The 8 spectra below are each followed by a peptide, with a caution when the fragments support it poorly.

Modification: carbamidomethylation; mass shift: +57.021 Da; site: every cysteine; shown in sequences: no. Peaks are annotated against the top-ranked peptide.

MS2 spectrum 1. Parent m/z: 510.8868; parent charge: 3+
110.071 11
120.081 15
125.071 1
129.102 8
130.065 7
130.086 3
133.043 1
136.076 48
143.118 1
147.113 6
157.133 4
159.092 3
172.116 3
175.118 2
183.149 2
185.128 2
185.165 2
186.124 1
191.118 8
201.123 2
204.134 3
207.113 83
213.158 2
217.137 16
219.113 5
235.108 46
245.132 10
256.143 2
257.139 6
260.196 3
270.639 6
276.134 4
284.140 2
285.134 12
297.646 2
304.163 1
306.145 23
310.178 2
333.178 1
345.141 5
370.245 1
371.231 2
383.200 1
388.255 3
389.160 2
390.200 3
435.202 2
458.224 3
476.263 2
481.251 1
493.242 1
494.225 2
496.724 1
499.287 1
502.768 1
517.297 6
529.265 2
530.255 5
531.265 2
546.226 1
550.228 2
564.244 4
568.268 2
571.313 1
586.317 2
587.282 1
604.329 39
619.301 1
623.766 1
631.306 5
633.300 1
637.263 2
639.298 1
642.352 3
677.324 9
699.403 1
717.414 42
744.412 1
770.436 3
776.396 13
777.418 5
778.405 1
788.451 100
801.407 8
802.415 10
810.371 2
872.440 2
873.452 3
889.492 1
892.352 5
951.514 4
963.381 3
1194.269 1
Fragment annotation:
- imm. H, 110.07
- imm. F, 120.08
- y1-18, 129.10
- y1-17, 130.09
- imm. C(cam), 133.04
- y1, 147.11
- imm. W, 159.09
- y2-18, 186.12
- y2, 204.13
- a2, 257.14
- b2, 285.13
- y3, 333.18
- y8^2+, 389.16
- y4, 390.20
- y5, 550.23
- b4, 568.27
- y12^2+, 623.77
- y6, 637.26
- b5, 639.30
- y9, 892.35
- y10, 963.38
What it could be:
1. HFPWADGT[-18.0106]SCGEGK | speculative
2. HFPWAD[-18.0106]GTSCGEGK | speculative
These differ only in where the modification sits.

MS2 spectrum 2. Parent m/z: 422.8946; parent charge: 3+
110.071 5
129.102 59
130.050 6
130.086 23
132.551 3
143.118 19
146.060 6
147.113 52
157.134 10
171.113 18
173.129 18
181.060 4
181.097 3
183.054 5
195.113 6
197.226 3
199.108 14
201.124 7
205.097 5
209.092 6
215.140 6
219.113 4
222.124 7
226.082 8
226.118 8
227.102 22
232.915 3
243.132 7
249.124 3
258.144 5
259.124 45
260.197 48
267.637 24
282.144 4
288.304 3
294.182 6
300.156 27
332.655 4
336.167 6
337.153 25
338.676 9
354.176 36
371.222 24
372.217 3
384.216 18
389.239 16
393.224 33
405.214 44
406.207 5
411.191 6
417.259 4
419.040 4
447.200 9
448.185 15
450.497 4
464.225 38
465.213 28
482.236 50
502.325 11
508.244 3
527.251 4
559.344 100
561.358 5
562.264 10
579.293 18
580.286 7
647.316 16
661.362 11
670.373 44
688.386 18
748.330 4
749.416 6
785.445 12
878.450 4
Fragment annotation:
- y1-18, 129.10
- y1-17, 130.09
- internal GL-28, 143.12
- y1, 147.11
- internal GL, 171.11
- internal PE-28, 199.11
- internal PE-18, 209.09
- internal LE-28, 215.14
- b2, 226.08
- internal QP, 226.12
- internal PE, 227.10
- internal LE, 243.13
- y2, 260.20
- internal EGL-18, 282.14
- internal EGL, 300.16
- b3-18, 336.17
- b3-17, 337.15
- b3, 354.18
- y3-17, 372.22
- y7-18^2+, 384.22
- y3, 389.24
- y7^2+, 393.22
- b4-18, 464.23
- b4-17, 465.21
- b4, 482.24
- y4, 502.33
- y5, 559.34
- b5-17, 562.26
- b5, 579.29
- y6-18, 670.37
- y6, 688.39
- b7-17, 748.33
- y7, 785.45
What it could be:
1. [-18.0106]-ENKQPEGLELK | fair

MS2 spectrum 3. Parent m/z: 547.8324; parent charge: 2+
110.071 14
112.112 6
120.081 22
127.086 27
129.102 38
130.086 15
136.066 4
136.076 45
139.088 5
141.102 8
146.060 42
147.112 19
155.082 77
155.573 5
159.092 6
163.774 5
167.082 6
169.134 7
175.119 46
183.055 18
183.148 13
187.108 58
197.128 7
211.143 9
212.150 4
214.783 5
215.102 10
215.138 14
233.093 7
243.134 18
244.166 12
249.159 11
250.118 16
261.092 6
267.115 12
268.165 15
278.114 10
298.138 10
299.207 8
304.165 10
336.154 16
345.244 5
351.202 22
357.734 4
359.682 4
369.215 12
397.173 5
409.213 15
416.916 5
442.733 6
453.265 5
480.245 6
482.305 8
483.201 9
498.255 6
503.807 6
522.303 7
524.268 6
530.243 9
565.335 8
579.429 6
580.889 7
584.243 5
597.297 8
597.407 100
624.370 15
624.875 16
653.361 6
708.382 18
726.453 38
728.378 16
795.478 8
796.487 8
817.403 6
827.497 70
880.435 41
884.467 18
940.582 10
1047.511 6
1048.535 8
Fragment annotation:
- a2, 127.09
- b2, 155.08
- y1, 175.12
- b3, 268.17
- y5^2+, 299.21
- b4-18, 351.20
- b4, 369.22
- b5-18, 480.25
- b5, 498.26
- y5, 597.41
- y6, 726.45
- y7, 827.50
- y8, 940.58
What it could be:
1. [+26.0157]-AGLTEPVLIR | fair

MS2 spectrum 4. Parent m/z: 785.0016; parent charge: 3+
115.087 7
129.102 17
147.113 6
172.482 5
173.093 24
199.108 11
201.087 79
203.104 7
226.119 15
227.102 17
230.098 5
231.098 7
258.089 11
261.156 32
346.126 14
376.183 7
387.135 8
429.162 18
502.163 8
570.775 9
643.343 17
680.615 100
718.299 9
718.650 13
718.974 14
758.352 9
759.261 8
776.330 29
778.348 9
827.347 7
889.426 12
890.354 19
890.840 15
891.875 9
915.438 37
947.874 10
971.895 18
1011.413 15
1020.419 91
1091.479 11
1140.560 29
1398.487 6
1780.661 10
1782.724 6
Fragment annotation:
- y1-18, 129.10
- y1, 147.11
- a2, 173.09
- b2, 201.09
- y2, 261.16
- y3, 376.18
- internal PCE, 387.14
- internal PCED, 502.16
- y6, 643.34
- y17^3+, 680.62
- internal PCEDEQ, 759.26
- y14^2+, 827.35
- y15^2+, 891.88
- y16^2+, 971.90
- y17-18^2+, 1011.41
- y17^2+, 1020.42
- y15, 1782.72
What it could be:
1. AEIPCEDEQEQEHN[+0.9840]GPLDNK | good

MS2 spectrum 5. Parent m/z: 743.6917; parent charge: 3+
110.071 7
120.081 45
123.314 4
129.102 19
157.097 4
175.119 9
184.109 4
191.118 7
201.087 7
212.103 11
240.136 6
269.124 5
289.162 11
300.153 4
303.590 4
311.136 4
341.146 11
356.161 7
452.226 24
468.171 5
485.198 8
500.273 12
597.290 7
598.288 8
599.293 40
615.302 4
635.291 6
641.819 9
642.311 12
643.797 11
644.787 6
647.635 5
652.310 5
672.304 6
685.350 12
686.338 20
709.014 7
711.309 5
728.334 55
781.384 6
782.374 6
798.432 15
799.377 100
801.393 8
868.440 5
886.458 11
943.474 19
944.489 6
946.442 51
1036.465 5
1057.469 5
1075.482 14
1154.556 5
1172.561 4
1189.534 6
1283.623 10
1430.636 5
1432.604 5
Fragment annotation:
- imm. F, 120.08
- y1, 175.12
- internal PN-28, 184.11
- internal AE, 201.09
- internal PN, 212.10
- b2-18, 240.14
- internal GPN, 269.12
- y2, 289.16
- y4^2+, 300.15
- internal PNE, 341.15
- y5-17^2+, 356.16
- y3, 452.23
- b4, 500.27
- b5-18, 597.29
- y4, 599.29
- b5, 615.30
- y10-17^2+, 635.29
- b12^2+, 642.31
- y10^2+, 643.80
- y11^2+, 672.30
- b6, 686.34
- y5-17, 711.31
- y5, 728.33
- y6, 799.38
- b8-18, 868.44
- b8, 886.46
- b9, 943.47
- y7, 946.44
- y8-18, 1057.47
- y8, 1075.48
- b11, 1154.56
- y9, 1189.53
- b12, 1283.62
- y12, 1430.64
What it could be:
1. KEELN[+0.9840]AISGPNEFAEFYNR | fair

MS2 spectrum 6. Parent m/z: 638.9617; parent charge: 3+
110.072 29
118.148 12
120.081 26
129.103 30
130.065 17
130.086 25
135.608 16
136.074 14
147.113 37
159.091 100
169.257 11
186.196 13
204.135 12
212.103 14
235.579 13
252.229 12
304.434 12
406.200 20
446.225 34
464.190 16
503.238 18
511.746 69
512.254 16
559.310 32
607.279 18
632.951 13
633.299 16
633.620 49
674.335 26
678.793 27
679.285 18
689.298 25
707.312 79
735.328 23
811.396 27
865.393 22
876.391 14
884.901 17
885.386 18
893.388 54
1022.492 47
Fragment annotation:
- imm. H, 110.07
- imm. F, 120.08
- y1-18, 129.10
- y1-17, 130.09
- y1, 147.11
- imm. W, 159.09
- internal PN, 212.10
- y7^2+, 406.20
- y4, 446.23
- internal PNHD, 464.19
- y9-17^2+, 503.24
- y9^2+, 511.75
- y5, 559.31
- p-18^3+, 632.95
- y6, 674.34
- b11^2+, 678.79
- b6-18, 689.30
- b6, 707.31
- b12^2+, 735.33
- y7, 811.40
- a7, 865.39
- b7, 893.39
- y9, 1022.49
What it could be:
1. M[+15.9949]ISEFT[-18.0106]WPNHDLPSDK | speculative
2. M[+15.9949]IS[-18.0106]EFTWPNHDLPSDK | speculative
3. M[+15.9949]ISE[-18.0106]FTWPNHDLPSDK | speculative
These differ only in where the modification sits.

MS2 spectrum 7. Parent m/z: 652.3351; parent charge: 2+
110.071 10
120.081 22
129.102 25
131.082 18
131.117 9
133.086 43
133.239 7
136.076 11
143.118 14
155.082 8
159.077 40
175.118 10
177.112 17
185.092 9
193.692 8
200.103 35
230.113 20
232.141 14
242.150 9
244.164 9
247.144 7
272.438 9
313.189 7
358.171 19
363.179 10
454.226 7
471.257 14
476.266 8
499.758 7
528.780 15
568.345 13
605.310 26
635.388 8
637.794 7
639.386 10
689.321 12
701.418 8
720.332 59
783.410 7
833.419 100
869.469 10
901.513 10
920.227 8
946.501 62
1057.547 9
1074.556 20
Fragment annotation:
- a2, 131.08
- b2, 159.08
- y1, 175.12
- internal AQ, 200.10
- b3, 230.11
- y2, 232.14
- internal QL, 242.15
- internal AQL, 313.19
- b4, 358.17
- y3, 363.18
- b5-17, 454.23
- b5, 471.26
- y4, 476.27
- y9-18^2+, 528.78
- y5, 605.31
- y6, 720.33
- y7, 833.42
- y8, 946.50
- y9-17, 1057.55
- y9, 1074.56
What it could be:
1. SAAQLLDELMGR | firm

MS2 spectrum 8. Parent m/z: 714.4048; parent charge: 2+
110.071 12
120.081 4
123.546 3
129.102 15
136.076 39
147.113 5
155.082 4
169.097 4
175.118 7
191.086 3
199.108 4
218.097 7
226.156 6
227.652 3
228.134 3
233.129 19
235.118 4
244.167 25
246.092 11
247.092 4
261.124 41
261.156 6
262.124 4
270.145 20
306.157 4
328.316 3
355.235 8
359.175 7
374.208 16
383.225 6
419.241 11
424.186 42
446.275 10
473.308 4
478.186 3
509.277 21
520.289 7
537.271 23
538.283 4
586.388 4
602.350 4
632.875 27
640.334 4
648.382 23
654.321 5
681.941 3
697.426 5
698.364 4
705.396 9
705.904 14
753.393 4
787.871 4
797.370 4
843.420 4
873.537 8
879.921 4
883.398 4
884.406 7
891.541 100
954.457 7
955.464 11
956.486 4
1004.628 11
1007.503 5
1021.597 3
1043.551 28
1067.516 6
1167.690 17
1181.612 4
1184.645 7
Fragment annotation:
- imm. H, 110.07
- y1-18, 129.10
- imm. Y, 136.08
- y1, 147.11
- internal PA, 169.10
- y2-18, 226.16
- a2, 233.13
- y2, 244.17
- b2, 261.12
- internal PAH, 306.16
- y3-17, 355.24
- internal PYI, 374.21
- internal IPAH, 419.24
- b3, 424.19
- y8^2+, 446.28
- y4, 473.31
- a4, 509.28
- internal PAHIT, 520.29
- b4, 537.27
- y5, 586.39
- y11^2+, 632.88
- internal PAHITK, 648.38
- p-18^2+, 705.40
- p-18^2+ iso1, 705.90
- y8-18, 873.54
- y8, 891.54
- y9, 1004.63
- y10, 1167.69
- b10, 1184.65
What it could be:
1. YPYIPAHITKPK | firm

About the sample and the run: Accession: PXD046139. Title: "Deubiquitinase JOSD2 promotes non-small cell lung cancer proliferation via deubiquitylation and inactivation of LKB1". Sample organism: Homo sapiens. Conditions of this sample: material: cell lysate affinity pull-down. The sample was digested using trypsin. The instrument was Q Exactive Plus, and the fragmentation method was HCD.